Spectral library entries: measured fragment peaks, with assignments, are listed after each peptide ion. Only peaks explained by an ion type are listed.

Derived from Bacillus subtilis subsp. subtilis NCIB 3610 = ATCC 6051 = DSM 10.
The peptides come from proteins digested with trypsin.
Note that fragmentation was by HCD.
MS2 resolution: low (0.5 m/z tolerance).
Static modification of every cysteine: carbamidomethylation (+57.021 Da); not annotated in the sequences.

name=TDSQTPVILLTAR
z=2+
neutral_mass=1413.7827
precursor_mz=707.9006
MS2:
productMz:347.11 I:10 annotation:y3
productMz:414.11 I:11 annotation:b4-18
productMz:460.05 I:16 annotation:y4
productMz:515.15 I:12 annotation:b5-18
productMz:573.22 I:23 annotation:y5
productMz:686.29 I:17 annotation:y6
productMz:785.39 I:9 annotation:y7
productMz:882.42 I:100 annotation:y8
productMz:883.41 I:27 annotation:y8 isotope
productMz:927.42 I:63 annotation:a9
productMz:983.43 I:21 annotation:y9
productMz:984.52 I:13 annotation:y9 isotope
Confidence in the match: 0.99

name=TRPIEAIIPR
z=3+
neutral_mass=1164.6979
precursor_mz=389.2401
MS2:
productMz:258.16 I:34 annotation:b2
productMz:272.20 I:100 annotation:y2
productMz:299.43 I:14 annotation:b5^2
productMz:334.80 I:9 annotation:b6^2
productMz:385.21 I:86 annotation:y3
productMz:386.21 I:14 annotation:y3 isotope
productMz:468.21 I:45 annotation:b4
productMz:469.16 I:12 annotation:b4 isotope
productMz:498.29 I:55 annotation:y4
productMz:499.25 I:14 annotation:y4 isotope
productMz:569.27 I:72 annotation:y5
productMz:570.27 I:22 annotation:y5 isotope
productMz:597.21 I:67 annotation:b5
productMz:598.15 I:22 annotation:b5 isotope
productMz:668.25 I:62 annotation:b6
productMz:669.30 I:20 annotation:b6 isotope
productMz:781.30 I:19 annotation:b7
Confidence in the match: 0.99

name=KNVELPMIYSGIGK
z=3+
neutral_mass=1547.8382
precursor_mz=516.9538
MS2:
productMz:204.16 I:31 annotation:y2
productMz:243.13 I:25 annotation:b2
productMz:317.14 I:21 annotation:y3
productMz:342.24 I:20 annotation:b3
productMz:369.18 I:20 annotation:y7^2
productMz:374.15 I:24 annotation:y4
productMz:461.20 I:51 annotation:y5
productMz:471.22 I:27 annotation:b4
productMz:483.12 I:50 annotation:y9^2
productMz:584.29 I:100 annotation:b5
productMz:585.28 I:25 annotation:b5 isotope
productMz:624.17 I:90 annotation:y6
productMz:625.15 I:26 annotation:y6 isotope
productMz:737.33 I:52 annotation:y7
productMz:812.33 I:62 annotation:b7
productMz:813.46 I:25 annotation:b7 isotope
productMz:868.40 I:18 annotation:y8
Confidence in the match: 0.99